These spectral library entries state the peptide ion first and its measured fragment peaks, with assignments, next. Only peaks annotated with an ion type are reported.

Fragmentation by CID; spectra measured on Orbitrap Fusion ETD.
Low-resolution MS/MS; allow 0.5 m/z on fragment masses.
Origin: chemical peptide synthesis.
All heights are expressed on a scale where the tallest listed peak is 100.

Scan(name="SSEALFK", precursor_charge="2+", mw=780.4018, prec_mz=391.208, msms=[(129.1, 4, "y1-H2O"), (147.1, 8, "a2 or y1"), (175.1, 16, "b2"), (286.1, 5, "b3-H2O"), (294.2, 9, "y2"), (304.2, 2, "b3"), (375.3, 3, "b4"), (382.4, 100, "p-H2O(2+)"), (407.3, 5, "y3"), (408.4, 1, "y3 M+1"), (470.2, 2, "b5-H2O"), (478.3, 12, "y4"), (479.3, 3, "y4 M+1"), (488.3, 3, "b5"), (607.3, 48, "y5"), (608.3, 16, "y5 M+1"), (635.3, 3, "b6"), (694.4, 5, "y6"), (695.4, 2, "y6 M+1")])
Certainty: 99%

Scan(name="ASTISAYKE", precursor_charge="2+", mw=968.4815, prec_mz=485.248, msms=[(148.0, 8, "y1"), (242.1, 6, "b3-H2O"), (276.2, 9, "y2"), (355.2, 12, "b4-H2O"), (373.2, 9, "b4"), (397.4, 100, "y7-H2O(2+)"), (406.4, 9, "y7(2+)"), (411.9, 11, "b8(2+)"), (439.2, 10, "y3"), (442.2, 5, "b5-H2O"), (460.1, 6, "b5"), (476.2, 86, "p-H2O(2+)"), (510.3, 11, "y4"), (531.4, 5, "b6"), (597.3, 37, "y5"), (598.3, 12, "y5 M+1"), (676.4, 9, "b7-H2O"), (694.4, 14, "b7"), (695.4, 4, "b7 M+1"), (710.4, 8, "y6"), (811.4, 13, "y7"), (812.5, 5, "y7 M+1"), (822.5, 36, "b8"), (823.5, 11, "b8 M+1")])
Certainty: 99%

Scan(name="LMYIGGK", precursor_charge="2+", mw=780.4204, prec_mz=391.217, msms=[(129.1, 3, "y1-H2O"), (147.1, 3, "y1"), (217.2, 5, "a2"), (245.1, 3, "b2"), (261.1, 28, "y3"), (382.5, 21, "p-H2O(2+)"), (521.3, 100, "b4"), (522.2, 22, "b4 M+1"), (537.3, 10, "y5"), (538.3, 3, "y5 M+1"), (578.4, 3, "b5"), (635.3, 4, "b6"), (668.4, 20, "y6"), (669.4, 8, "y6 M+1")])
Certainty: 99%

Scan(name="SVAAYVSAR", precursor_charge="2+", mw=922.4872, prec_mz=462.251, msms=[(159.1, 24, "a2"), (187.1, 26, "b2"), (246.2, 11, "y2"), (258.2, 15, "b3"), (329.1, 18, "b4"), (333.2, 19, "y3"), (369.3, 14, "y7(2+)"), (432.3, 30, "y4"), (433.4, 12, "y4 M+1"), (453.0, 53, "p-H2O(2+)"), (474.3, 10, "b5-H2O"), (492.2, 11, "b5"), (573.3, 6, "b6-H2O"), (591.4, 10, "b6"), (595.4, 37, "y5"), (596.3, 15, "y5 M+1"), (666.3, 24, "y6"), (667.4, 7, "y6 M+1"), (678.4, 8, "b7"), (737.4, 100, "y7"), (738.4, 39, "y7 M+1")])
Certainty: 99%